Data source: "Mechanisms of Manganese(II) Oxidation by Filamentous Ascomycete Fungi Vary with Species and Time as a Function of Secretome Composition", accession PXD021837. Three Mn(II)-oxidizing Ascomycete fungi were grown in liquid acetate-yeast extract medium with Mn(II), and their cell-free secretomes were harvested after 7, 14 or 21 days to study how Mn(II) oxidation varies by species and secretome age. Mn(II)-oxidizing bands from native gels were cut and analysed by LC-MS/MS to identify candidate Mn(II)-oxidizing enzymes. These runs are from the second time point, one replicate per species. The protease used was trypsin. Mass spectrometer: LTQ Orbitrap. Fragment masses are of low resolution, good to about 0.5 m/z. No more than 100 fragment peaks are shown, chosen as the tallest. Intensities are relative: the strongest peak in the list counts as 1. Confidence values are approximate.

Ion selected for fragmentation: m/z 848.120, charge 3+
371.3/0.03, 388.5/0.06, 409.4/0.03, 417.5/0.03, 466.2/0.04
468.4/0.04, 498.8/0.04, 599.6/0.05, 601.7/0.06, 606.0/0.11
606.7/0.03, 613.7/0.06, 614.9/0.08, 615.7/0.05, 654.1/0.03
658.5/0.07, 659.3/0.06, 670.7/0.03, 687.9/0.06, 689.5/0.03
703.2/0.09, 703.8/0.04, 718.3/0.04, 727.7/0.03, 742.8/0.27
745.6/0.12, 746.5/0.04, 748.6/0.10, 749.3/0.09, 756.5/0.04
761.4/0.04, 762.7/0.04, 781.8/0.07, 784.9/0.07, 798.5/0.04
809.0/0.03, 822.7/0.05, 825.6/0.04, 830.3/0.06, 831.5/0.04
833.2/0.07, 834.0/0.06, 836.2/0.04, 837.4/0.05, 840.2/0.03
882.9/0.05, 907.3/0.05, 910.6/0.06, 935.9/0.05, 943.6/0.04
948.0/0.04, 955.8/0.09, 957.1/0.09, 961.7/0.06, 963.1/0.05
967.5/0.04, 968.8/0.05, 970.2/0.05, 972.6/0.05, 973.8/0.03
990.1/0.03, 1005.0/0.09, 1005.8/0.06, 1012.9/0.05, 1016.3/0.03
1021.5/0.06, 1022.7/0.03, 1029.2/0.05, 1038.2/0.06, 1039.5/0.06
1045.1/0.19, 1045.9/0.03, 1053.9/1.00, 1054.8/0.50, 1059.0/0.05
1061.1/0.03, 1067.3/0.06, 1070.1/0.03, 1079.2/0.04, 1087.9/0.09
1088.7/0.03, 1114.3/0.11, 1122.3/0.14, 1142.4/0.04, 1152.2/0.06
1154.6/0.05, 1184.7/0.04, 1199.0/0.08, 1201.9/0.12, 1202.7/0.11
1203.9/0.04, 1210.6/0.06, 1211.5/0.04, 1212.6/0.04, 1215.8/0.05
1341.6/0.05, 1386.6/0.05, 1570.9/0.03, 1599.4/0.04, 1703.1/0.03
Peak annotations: 388.5: y3, 745.6: y6, 1087.9: y9, 1201.9: y10, 961.7: y16++, 1005.0: y17++, 1053.9: y18++, 703.2: y18+++, 1122.3: y19++, 748.6: y19+++, 1142.4: b20++, 1199.0: b21++, 955.8: y8-H2O, 742.8: y19-H2O+++, 606.0: b11-H2O++, 746.5: y6 13C, 1088.7: y9 13C, 1202.7: y10 13C
Matches:
* SIVHPSYNSNT[Formyl]LNNDIMLIKLK (confidence 0.50)
* SIVHPSYNS[Formyl]NTLNNDIMLIKLK (confidence 0.20)
* SIVHPS[Formyl]YNSNTLNNDIMLIKLK (confidence 0.15)
The site of the modification is ambiguous.
Protein: Serine protease 1 (PRSS1, P00760)